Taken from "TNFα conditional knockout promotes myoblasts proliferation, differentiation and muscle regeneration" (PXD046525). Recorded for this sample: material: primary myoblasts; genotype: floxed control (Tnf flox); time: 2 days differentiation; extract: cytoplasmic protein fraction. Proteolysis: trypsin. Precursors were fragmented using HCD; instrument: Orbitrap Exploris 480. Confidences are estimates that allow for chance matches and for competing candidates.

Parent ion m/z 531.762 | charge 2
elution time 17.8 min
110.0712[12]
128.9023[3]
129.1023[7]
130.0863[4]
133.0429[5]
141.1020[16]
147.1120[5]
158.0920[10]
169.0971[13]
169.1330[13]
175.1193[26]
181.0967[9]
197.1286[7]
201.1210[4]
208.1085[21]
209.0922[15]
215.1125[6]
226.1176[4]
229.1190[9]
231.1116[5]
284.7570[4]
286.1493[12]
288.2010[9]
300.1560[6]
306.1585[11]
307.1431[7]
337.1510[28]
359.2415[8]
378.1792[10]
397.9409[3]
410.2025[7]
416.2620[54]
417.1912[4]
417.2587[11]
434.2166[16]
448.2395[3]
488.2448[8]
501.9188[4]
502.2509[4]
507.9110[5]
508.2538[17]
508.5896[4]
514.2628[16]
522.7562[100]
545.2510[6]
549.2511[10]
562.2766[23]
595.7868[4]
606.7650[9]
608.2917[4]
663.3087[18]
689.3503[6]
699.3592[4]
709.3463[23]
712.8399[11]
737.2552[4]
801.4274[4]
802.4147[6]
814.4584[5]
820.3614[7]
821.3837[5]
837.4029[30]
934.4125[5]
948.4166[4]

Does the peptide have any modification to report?
No modifications to list.

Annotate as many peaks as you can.
y1: 175.12
y2: 306.16
y3: 434.22
y4: 562.28
y5: 709.35
y6: 837.40
b2: 226.12
y1-NH3: 158.09
y3-NH3: 417.19
y4-NH3: 545.25
b2-H2O: 208.11
b2-NH3: 209.09
b3-NH3: 337.15
parent-H2O^2+: 522.76

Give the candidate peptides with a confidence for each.
  QPQFQQMR - confident

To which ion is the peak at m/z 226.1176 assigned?
m/z 226.1176 is b2: the first 2 residues (QP), charge 1+.